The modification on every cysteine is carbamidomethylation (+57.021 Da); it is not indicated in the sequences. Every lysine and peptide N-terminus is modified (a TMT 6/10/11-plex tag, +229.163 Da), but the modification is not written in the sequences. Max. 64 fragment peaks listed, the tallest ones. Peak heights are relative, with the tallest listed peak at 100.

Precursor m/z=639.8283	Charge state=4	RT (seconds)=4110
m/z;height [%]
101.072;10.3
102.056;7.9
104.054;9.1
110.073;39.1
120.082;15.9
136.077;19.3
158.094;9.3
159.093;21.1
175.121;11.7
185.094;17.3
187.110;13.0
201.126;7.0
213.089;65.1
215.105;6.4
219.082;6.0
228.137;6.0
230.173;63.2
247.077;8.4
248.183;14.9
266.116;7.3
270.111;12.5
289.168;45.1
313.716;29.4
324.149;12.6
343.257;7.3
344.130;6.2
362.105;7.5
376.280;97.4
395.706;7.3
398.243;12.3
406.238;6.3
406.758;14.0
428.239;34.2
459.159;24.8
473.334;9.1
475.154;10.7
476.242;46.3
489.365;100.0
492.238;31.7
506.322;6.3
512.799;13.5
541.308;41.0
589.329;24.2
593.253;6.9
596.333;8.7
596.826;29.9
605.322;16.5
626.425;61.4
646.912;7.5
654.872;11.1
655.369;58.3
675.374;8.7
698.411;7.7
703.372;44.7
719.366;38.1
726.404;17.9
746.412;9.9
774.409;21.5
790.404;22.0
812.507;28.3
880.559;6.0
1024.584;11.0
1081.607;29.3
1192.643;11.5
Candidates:
#1 M(ox)DINAPDMDVQGPDWHLK - 80%
#2 MDINAPDM(ox)DVQGPDWHLK - 20%
These differ only in where the modification sits.
Protein: AHNAK nucleoprotein (Ahnak, E9Q616) | Measured neutral mass: 2555.284 Da
Peaks accounted for (top candidate):
Q immonium: 101.072
M immonium: 104.054
H immonium: 110.073
W immonium: 159.093
int PD-CO: 185.094
int DV-CO: 187.110
int PD: 213.089
int DV: 215.105
int DM-CO: 219.082
int IN: 228.137
whole tag: 230.173
int DM: 247.077
int GPD: 270.111
y3^2: 313.716
int WH: 324.149
int PDM: 344.130
int DMD: 362.105
y1: 376.280
y4-NH3^2: 398.243
y4^2: 406.758
b2-CH4SO: 428.239
int PDMD: 459.159
y2: 489.365
b2: 492.238
y6^2: 512.799
y7^2: 541.308
y8-H2O^2: 596.333
y8-NH3^2: 596.826
b3: 605.322
y3: 626.425
y9^2: 654.872
b4-CH4SO: 655.369
b4: 719.366
b5-CH4SO: 726.404
b5: 790.404
y4: 812.507
y6: 1024.584
y7: 1081.607
y8-NH3: 1192.643

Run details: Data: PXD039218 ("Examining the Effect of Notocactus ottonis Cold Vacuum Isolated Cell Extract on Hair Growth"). Topical application of a cactus (Notocactus ottonis) cell extract, minoxidil (positive control) or vehicle was tested for hair growth in mice. Back skin was sampled at 1, 2 and 3 weeks for TMT-based proteomics. The sample: organism: Mus musculus; material: skin; treatment: vehicle (propylene glycol, ethanol, water); time: 1 week; fraction: 4. Peptides were generated by digestion with trypsin. Spectra were recorded on Q Exactive using HCD fragmentation.